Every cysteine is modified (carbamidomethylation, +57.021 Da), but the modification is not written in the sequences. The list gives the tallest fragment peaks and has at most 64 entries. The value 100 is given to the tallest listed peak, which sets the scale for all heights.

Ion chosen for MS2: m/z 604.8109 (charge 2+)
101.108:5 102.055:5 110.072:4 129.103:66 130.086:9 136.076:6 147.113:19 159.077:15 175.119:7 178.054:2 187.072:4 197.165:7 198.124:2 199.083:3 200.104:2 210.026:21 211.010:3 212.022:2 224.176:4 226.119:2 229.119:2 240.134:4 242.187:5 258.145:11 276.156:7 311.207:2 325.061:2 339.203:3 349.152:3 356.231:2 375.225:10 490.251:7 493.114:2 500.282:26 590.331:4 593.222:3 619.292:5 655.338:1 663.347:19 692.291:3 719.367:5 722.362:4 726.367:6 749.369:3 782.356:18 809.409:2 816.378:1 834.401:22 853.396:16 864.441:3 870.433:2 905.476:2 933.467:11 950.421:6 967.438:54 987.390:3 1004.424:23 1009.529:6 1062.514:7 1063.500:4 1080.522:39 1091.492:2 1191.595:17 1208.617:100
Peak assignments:
y1: 147.11
y2: 276.16
y3: 375.23
y4: 490.25
y5: 619.29
y6: 782.36
y7: 853.40
y8: 967.44
y9: 1080.52
b2: 242.19
b3: 356.23
b5: 590.33
b6: 719.37
b7: 834.40
b8: 933.47
b9: 1062.51
y1-H2O: 129.10
y1-NH3: 130.09
y2-H2O: 258.15
y9-NH3: 1063.50
b2-H2O: 224.18
b3-NH3: 339.20
a1: 101.11
a8: 905.48
precursor: 1208.62
int(VE): 229.12
int(NAY): 349.15
E immonium: 102.06
Y immonium: 136.08
Possible sequences:
1. KLNAYEDVEK - confident, 99%
Mods: none; Calculated mass: 1207.6085 Da; Matched intensity: 68%; Backbone bonds with an ion: 9 of 9; Source protein: Ribosomal protein L4/L1 family (ACA1_288360, L8HIT8); Location: 158-167; Protein's organism: Acanthamoeba castellanii; Precursor neutral mass: 1207.607 Da

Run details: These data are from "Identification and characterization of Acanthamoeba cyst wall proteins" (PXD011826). Sample organism: Acanthamoeba castellanii str. Neff. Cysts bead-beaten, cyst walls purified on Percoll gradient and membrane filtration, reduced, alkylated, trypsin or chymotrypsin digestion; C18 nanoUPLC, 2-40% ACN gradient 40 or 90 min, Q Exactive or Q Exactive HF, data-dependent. Proteins were digested with trypsin.